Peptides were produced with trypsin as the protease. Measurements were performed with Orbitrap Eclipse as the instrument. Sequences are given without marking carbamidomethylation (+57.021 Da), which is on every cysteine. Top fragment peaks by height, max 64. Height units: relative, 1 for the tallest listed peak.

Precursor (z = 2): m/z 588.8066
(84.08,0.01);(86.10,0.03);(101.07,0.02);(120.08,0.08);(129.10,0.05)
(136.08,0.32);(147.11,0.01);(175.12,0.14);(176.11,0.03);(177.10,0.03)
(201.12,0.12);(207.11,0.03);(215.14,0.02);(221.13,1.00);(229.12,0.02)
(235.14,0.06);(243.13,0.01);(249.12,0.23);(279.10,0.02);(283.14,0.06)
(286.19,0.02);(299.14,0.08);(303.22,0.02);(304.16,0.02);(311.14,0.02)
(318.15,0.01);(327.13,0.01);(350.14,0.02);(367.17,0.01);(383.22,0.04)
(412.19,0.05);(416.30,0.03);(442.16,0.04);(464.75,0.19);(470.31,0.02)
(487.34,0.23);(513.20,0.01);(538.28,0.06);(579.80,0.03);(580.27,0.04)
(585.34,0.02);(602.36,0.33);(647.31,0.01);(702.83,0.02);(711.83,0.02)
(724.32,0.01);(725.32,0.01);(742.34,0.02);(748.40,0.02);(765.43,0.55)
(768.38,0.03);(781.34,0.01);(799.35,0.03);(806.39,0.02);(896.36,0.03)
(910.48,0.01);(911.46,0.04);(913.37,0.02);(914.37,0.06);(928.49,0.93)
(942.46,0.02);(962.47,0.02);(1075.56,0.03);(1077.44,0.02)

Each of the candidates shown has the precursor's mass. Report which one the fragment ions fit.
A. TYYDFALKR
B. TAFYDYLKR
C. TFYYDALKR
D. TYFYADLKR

C
Ion matches (b and y): 6 for A, 5 for B, 13 for C and 9 for D.

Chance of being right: 0.99
Fragment ions:
- 175.12: y1
- 303.22: y2
- 416.30: y3
- 487.34: y4
- 602.36: y5
- 765.43: y6
- 383.22: y6^2
- 928.49: y7
- 464.75: y7^2
- 1075.56: y8
- 538.28: y8^2
- 249.12: b2
- 412.19: b3
- 286.19: y2-NH3
- 470.31: y4-NH3
- 585.34: y5-NH3
- 748.40: y6-NH3
- 910.48: y7-H2O
- 911.46: y7-NH3
- 221.13: a2
- 579.80: parent-H2O^2
- 279.10: internal YD
- 283.14: internal FY-CO
- 299.14: internal YY-CO
- 311.14: internal FY
- 327.13: internal YY
- 350.14: internal YDA
- 442.16: internal YYD
- 513.20: internal YYDA
- 84.08: immonium K-NH3
- 86.10: immonium L/I
- 120.08: immonium F
- 136.08: immonium Y